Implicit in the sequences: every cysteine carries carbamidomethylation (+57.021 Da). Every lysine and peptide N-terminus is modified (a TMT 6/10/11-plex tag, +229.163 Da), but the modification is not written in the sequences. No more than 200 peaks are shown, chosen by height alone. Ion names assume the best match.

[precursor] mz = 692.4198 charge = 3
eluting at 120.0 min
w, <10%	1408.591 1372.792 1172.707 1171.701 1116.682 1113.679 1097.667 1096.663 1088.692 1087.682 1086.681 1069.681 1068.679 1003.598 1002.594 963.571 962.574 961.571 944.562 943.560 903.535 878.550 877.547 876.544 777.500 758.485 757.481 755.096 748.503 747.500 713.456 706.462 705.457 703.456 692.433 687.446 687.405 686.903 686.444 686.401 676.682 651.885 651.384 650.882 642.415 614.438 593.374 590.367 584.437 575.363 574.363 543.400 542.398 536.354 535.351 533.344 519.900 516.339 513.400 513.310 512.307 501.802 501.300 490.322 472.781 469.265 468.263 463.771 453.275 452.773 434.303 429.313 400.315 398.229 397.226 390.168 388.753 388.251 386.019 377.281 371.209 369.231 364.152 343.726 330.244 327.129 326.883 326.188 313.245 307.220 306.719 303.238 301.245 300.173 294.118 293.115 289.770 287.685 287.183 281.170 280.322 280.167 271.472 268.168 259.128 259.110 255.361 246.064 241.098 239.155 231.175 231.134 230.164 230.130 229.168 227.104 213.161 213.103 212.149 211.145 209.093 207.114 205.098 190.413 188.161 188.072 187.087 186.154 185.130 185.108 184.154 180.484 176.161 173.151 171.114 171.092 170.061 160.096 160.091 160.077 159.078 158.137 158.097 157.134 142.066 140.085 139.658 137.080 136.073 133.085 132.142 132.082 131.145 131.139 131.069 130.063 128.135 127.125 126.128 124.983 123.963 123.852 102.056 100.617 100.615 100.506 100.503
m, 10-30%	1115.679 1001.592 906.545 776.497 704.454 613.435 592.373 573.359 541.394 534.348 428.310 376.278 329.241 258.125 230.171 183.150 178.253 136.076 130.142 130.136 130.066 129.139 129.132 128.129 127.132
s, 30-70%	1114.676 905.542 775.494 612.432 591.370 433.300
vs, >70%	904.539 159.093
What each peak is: [(376.28, "y1 +K"), (433.30, "y2 +G"), (534.35, "y3 +T"), (591.37, "y4 +G"), (704.45, "y5 +I"), (388.25, "y6²⁺ +A"), (961.57, "y7 +W"), (1171.70, "y9 +PI"), (650.88, "y10²⁺ +E"), (329.24, "b1 +V"), (428.31, "b2 +V"), (541.39, "b3 +I"), (612.43, "b4 +A"), (775.49, "b5 +Y"), (904.54, "b6 +E"), (1001.59, "b7 +P"), (1114.68, "b8 +I"), (516.34, "y3-H2O"), (573.36, "y4-H2O"), (287.18, "y4-H2O²⁺"), (686.44, "y5-H2O"), (343.73, "y5-H2O²⁺"), (943.56, "y7-H2O"), (472.78, "y7-NH3²⁺"), (757.48, "b5-H2O"), (1096.66, "b8-H2O"), (301.25, "a1"), (400.32, "a2"), (513.40, "a3"), (584.44, "a4"), (747.50, "a5"), (876.54, "a6"), (1086.68, "a8"), (157.13, "int. IA-CO"), (159.08, "int. GT"), (171.11, "int. IG"), (183.15, "int. PI-CO"), (185.13, "int. IA"), (209.09, "int. EP-H2O"), (211.15, "int. PI"), (213.16, "int. VI"), (227.10, "int. EP"), (230.13, "int. WA-CO"), (258.13, "int. WA"), (293.12, "int. YE"), (300.17, "int. IW"), (364.15, "int. AYE"), (371.21, "int. IWA"), (390.17, "int. YEP"), (397.23, "int. PIW"), (468.26, "int. PIWA"), (102.06, "immonium E"), (136.08, "immonium Y"), (159.09, "immonium W"), (230.17, "intact tag"), (126.13, "tag reporter"), (127.13, "tag reporter"), (127.13, "tag reporter"), (128.13, "tag reporter"), (128.14, "tag reporter"), (129.13, "tag reporter"), (129.14, "tag reporter"), (130.14, "tag reporter"), (130.14, "tag reporter"), (131.14, "tag reporter"), (131.15, "tag reporter"), (132.14, "tag reporter iso1"), (137.08, "immonium Y iso1"), (158.14, "int. IA-CO iso1"), (160.10, "immonium W iso1"), (184.15, "int. PI-CO iso1"), (212.15, "int. PI iso1"), (231.13, "int. WA-CO iso1"), (231.18, "intact tag iso1"), (259.13, "int. WA iso1"), (287.69, "y4-H2O²⁺ iso1"), (294.12, "int. YE iso1"), (330.24, "b1 iso1"), (377.28, "y1 iso1"), (388.75, "y6²⁺ iso1"), (398.23, "int. PIW iso1"), (429.31, "b2 iso1"), (434.30, "y2 iso1"), (469.27, "int. PIWA iso1"), (535.35, "y3 iso1"), (536.35, "y3 iso2"), (542.40, "b3 iso1"), (543.40, "b3 iso2"), (574.36, "y4-H2O iso1"), (575.36, "y4-H2O iso2"), (592.37, "y4 iso1"), (593.37, "y4 iso2"), (613.44, "b4 iso1"), (614.44, "b4 iso2"), (651.38, "y10²⁺ iso1"), (651.89, "y10²⁺ iso2"), (687.45, "y5-H2O iso1"), (705.46, "y5 iso1"), (706.46, "y5 iso2"), (748.50, "a5 iso1"), (758.49, "b5-H2O iso1"), (776.50, "b5 iso1"), (777.50, "b5 iso2"), (877.55, "a6 iso1"), (878.55, "a6 iso2"), (905.54, "b6 iso1"), (906.55, "b6 iso2"), (944.56, "y7-H2O iso1"), (962.57, "y7 iso1"), (963.57, "y7 iso2"), (1002.59, "b7 iso1"), (1003.60, "b7 iso2"), (1087.68, "a8 iso1"), (1088.69, "a8 iso2"), (1097.67, "b8-H2O iso1"), (1115.68, "b8 iso1"), (1116.68, "b8 iso2"), (1172.71, "y9 iso1")]
Peptide: VVIAYEPIWAIGTGK
Confidence: 99%
Also possible: none
Modified residues: only the fixed ones
Calculated mass: 2074.2232 Da
Mass error: +6.9 ppm
Share of listed intensity explained: 91%
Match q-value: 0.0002
Taxon: Desulfitobacterium hafniense
Residues the ladder does not order: none

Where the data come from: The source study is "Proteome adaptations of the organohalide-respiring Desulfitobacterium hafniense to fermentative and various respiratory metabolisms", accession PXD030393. Species: Desulfitobacterium hafniense DCB-2. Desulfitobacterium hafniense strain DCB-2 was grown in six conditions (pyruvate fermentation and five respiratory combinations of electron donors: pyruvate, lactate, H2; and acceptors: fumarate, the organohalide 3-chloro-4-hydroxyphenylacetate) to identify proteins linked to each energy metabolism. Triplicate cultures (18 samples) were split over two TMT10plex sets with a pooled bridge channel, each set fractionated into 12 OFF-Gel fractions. The sample: strain: DCB-2; material: cells; extract: OFF-Gel peptide fraction; fraction: 07. The digest was prepared with trypsin. Fragmentation by HCD; spectra measured on Orbitrap Fusion Lumos.